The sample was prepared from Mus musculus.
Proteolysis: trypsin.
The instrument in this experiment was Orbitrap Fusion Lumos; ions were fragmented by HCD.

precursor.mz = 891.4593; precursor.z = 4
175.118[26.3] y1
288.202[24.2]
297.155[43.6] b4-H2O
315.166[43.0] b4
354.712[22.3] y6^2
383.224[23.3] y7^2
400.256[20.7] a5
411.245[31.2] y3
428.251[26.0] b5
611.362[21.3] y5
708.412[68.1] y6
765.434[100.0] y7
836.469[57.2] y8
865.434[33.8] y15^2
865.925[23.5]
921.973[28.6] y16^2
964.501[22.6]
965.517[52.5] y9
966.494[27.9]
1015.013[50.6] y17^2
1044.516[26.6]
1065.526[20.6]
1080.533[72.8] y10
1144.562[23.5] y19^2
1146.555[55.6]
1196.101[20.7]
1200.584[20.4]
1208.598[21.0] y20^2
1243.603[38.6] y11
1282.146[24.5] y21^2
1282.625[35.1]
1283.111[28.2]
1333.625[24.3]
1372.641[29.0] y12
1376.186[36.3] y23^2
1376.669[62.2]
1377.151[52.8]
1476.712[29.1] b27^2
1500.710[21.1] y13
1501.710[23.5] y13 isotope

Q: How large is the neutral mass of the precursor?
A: 3561.808 Da [(m/z − 1.00728) × 4].

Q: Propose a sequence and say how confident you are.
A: IGGSILASLSTFQQMWITKQEYDEAGPSIVHR
Probability: 99%

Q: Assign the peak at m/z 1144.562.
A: The ion observed at m/z 1144.562 is y19^2. It represents the last 19 residues (QMWITKQEYDEAGPSIVHR), charge 2+.

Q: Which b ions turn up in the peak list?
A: b4, b5 and b27.

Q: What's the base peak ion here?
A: m/z 765.434 = y7; the last 7 residues (GPSIVHR), charge 1+.

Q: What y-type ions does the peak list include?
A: y1, y3, y5, y6, y7, y8, y9, y10, y11, y12, y13, y15, y16, y17, y19, y20, y21 and y23.